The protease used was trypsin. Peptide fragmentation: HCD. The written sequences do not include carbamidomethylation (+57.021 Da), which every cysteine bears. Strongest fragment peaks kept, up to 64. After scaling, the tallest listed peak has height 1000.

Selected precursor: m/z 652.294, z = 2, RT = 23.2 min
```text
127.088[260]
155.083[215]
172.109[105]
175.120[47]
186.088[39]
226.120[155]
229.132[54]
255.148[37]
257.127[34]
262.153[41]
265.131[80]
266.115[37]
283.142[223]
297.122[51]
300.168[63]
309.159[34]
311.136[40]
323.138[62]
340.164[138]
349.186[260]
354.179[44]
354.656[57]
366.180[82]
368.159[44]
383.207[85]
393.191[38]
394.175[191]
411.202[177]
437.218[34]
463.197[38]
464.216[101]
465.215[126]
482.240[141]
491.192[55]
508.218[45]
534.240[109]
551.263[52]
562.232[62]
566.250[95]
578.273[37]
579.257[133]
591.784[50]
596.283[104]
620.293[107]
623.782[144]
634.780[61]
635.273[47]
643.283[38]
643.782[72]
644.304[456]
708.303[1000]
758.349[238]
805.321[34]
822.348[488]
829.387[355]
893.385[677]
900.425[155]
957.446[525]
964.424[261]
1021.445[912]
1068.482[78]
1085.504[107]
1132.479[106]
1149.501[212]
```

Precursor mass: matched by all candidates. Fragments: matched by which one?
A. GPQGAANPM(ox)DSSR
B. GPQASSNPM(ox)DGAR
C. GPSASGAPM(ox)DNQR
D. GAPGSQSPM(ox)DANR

Answer: A

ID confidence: 99%
Peaks accounted for: 127.088 is a2 | 155.083 is b2 | 175.120 is y1 | 186.088 is int. QG | 226.120 is int. PQ | 255.148 is a3 | 257.127 is int. QGA | 262.153 is y2 | 265.131 is b3-H2O | 266.115 is b3-NH3 | 283.142 is b3 | 323.138 is b4-NH3 | 340.164 is b4 | 349.186 is y3 | 354.179 is int. PQGA | 354.656 is y6++ | 383.207 is a5 | 393.191 is b5-H2O | 394.175 is b5-NH3 | 411.202 is b5 | 464.216 is y4 | 465.215 is b6-NH3 | 482.240 is b6 | 566.250 is y11-H2O++ | 578.273 is b7-H2O | 579.257 is b7-NH3 | 591.784 is y12-CH4SO++ | 596.283 is b7 | 620.293 is precursor-CH4SO++ | 623.782 is y12++ | 643.283 is precursor-H2O++ | 643.782 is precursor-NH3++ | 644.304 is y6-CH4SO | 708.303 is y6 | 758.349 is y7-CH4SO | 805.321 is y7-NH3 | 822.348 is y7 | 829.387 is y8-CH4SO | 893.385 is y8 | 900.425 is y9-CH4SO | 957.446 is y10-CH4SO | 964.424 is y9 | 1021.445 is y10 | 1085.504 is y11-CH4SO | 1132.479 is y11-NH3 | 1149.501 is y11